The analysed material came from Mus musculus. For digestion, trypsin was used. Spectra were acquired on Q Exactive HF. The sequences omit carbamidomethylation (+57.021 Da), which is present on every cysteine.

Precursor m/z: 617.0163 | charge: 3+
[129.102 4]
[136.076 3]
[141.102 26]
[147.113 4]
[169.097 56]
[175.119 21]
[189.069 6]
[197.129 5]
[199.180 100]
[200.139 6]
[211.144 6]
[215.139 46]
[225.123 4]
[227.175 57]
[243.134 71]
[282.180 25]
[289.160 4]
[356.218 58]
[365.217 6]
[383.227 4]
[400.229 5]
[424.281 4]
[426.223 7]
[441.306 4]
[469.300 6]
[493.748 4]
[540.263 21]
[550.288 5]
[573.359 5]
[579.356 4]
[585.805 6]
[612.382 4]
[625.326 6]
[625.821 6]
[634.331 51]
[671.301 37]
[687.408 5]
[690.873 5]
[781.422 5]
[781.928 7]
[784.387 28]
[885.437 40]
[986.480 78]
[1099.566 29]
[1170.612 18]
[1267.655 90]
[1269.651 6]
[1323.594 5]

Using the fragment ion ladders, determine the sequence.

The precursor has m/z 617.0163 and charge 3+, which gives a neutral mass of 1848.027 Da.

The y series goes from the C-terminus, and its starting value is water plus a proton (19.018):
y1 175.119: +156.101 = R
y2 289.160: +114.041 = N
y3 426.223: +137.063 = H
y4 540.263: +114.040 = N
y5 671.301: +131.038 = M
y6 784.387: +113.086 = L/I
y7 885.437: +101.050 = T
y8 986.480: +101.043 = T
y9 1099.566: +113.086 = L/I
y10 1170.612: +71.046 = A
y11 1267.655: +97.043 = P
MH+ - last y ion: 581.38 = a gap, left open

The b series goes from the N-terminus, and its starting value is a proton (1.007):
b2 227.175: +226.168 = tentatively L/I + L/I
b3 356.218: +129.043 = E
b4 469.300: +113.082 = L/I

Given the precursor mass, the b ion at 469.300 and the y ion at 1267.655 break bonds that are 113.09 apart: L/I

Sequence with mass gaps: [226.168]ELLPALTTLMNHNR. I and L are not distinguished.

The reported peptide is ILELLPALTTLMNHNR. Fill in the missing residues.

226.168 Da is IL, whose residues add up to 226.168.
Total: 1848.029 Da calculated, 1848.027 Da from the precursor.

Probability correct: 99%
Labelled peaks: PA-CO internal = 141.102, PA internal = 169.097, y1 = 175.119, LT-H2O internal = 197.129, a2 = 199.180, LP internal = 211.144, LT internal = 215.139, LE-H2O internal = 225.123, b2 = 227.175, LE internal = 243.134, LPA internal = 282.180, y2 = 289.160, b3 = 356.218, PALT internal = 383.227, y3 = 426.223, a4 = 441.306, b4 = 469.300, y8++ = 493.748, y4 = 540.263, y9++ = 550.288, y10++ = 585.805, y11-H2O++ = 625.326, y11-NH3++ = 625.821, y11++ = 634.331, y5 = 671.301, y12++ = 690.873, y6 = 784.387, y7 = 885.437, y8 = 986.480, y9 = 1099.566, y10 = 1170.612, y11 = 1267.655